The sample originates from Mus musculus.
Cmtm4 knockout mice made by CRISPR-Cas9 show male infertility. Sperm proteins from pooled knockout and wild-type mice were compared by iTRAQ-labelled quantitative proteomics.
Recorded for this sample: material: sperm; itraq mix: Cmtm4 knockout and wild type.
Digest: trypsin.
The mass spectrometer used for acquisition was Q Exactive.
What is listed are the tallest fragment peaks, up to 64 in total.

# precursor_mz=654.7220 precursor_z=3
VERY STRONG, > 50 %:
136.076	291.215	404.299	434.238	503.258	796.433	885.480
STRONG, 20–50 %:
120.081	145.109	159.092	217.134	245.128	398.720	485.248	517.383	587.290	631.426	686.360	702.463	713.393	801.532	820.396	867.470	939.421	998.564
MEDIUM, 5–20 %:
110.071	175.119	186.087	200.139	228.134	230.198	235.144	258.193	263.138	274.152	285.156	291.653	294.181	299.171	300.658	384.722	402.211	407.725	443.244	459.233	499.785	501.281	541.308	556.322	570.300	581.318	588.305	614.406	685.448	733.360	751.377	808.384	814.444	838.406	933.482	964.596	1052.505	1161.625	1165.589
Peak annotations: 291.215 is y1, 404.299 is y2, 517.383 is y3, 631.426 is y4, 702.463 is y5, 801.532 is y6, 964.596 is y7, 274.152 is b1, 402.211 is b2, 503.258 is b3, 713.393 is b5, 814.444 is b6, 885.480 is b7, 998.564 is b8, 1161.625 is b9, 485.248 is b3-H2O, 796.433 is b6-H2O, 867.470 is b7-H2O, 186.087 is AN internal, 200.139 is NL-CO internal, 228.134 is NL internal, 235.144 is YV-CO internal, 263.138 is YV internal, 285.156 is VAN internal, 299.171 is ANL internal, 136.076 is imm. Y, 145.109 is intact tag
Potential peptides:
#1 [iTRAQ4plex]-EQTPLTALYVANLIK[iTRAQ4plex] (confidence 0.99)
Elemental formula: C85[13C]6H152N20[15N]2O25; Theoretical neutral mass: 1961.1441 Da; Precursor mass error: +0.0 ppm; Share of listed intensity explained: 59%; Cleavages seen: 13 of 14; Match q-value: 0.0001; Precursor neutral mass: 1961.144 Da; Cleavage: one end was not made by the enzyme; Residues the ladder does not order: P4-L5